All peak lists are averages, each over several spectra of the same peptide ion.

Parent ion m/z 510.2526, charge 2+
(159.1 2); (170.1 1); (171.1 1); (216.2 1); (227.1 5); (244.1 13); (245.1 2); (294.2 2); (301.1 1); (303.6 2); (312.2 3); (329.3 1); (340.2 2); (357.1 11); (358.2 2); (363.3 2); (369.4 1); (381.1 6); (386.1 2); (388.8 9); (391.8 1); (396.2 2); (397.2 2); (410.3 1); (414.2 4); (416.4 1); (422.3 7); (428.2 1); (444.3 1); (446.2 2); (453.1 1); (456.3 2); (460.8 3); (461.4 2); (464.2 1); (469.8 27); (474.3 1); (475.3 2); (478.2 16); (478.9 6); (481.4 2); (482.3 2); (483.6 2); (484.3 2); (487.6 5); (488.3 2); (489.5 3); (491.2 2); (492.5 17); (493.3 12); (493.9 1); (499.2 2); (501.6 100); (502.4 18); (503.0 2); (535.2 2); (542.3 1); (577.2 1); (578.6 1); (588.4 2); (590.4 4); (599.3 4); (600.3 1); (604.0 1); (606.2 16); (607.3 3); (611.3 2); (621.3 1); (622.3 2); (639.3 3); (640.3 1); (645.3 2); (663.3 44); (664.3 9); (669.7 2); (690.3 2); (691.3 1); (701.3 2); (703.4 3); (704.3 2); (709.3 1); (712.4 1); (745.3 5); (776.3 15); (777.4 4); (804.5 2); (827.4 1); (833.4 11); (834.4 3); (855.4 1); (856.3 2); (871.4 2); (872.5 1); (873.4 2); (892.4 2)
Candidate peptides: {"WGLGPQSM(ox)K": "99%"}
Matched intensity: 52%
Cleavages seen: 5 of 8
Protein match: H/ACA ribonucleoprotein complex subunit cbf5 (cbf5, O14007)
Protein positions: 355-363
Peak labels: 244.1 (b2); 357.1 (b3); 358.2 (b3 iso1); 381.1 (y3); 388.8 (y7^2); 414.2 (b4); 491.2 (y4-H2O); 501.6 (precursor-H2O^2); 606.2 (y5); 607.3 (y5 iso1); 622.3 (b6-NH3); 639.3 (b6); 640.3 (b6 iso1); 663.3 (y6); 664.3 (y6 iso1); 776.3 (y7); 777.4 (y7 iso1); 833.4 (y8); 834.4 (y8 iso1)

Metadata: The sample was taken from Schizosaccharomyces pombe. Fragmentation | CID. Low-resolution MS/MS; allow 0.5 m/z on fragment masses.